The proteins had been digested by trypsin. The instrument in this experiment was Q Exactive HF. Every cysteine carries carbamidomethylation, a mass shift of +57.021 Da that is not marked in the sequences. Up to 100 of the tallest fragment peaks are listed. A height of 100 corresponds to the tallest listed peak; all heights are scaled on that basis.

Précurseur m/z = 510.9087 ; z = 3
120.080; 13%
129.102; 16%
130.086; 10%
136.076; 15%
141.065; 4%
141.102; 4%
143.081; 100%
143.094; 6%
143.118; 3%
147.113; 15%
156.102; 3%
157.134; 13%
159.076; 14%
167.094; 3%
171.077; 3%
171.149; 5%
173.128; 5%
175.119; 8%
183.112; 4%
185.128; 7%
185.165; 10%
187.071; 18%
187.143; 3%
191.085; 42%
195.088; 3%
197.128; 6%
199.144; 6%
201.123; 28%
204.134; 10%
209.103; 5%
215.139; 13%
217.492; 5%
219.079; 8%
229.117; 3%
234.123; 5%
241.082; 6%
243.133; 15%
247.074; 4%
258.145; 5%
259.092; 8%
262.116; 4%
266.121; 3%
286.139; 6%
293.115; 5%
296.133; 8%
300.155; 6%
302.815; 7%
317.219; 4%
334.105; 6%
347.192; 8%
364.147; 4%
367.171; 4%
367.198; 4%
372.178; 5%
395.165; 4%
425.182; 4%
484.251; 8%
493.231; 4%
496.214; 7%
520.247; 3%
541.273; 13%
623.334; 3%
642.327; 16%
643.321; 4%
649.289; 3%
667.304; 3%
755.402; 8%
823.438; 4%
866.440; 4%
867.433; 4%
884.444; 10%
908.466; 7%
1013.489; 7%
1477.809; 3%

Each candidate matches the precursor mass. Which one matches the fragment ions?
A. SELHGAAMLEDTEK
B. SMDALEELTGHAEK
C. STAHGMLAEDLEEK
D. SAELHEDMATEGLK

Answer: B (SMDALEELTGHAEK). Matched b and y ions: 2 for A, 10 for B, 1 for C and 4 for D.

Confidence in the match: 0.99
Annotated peaks: {"129.102": "y(1)-18", "130.086": "y(1)-17", "147.113": "y(1)", "191.085": "a(2)", "219.079": "b(2)", "258.145": "y(2)-18", "296.133": "int TGH", "300.155": "int DAL", "334.105": "b(3)", "347.192": "y(3)", "367.171": "int TGHA", "372.178": "int LEE", "395.165": "int GHAE", "484.251": "y(4)", "541.273": "y(5)", "642.327": "y(6)", "755.402": "y(7)", "866.440": "y(8)-18", "884.444": "y(8)", "1013.489": "y(9)"}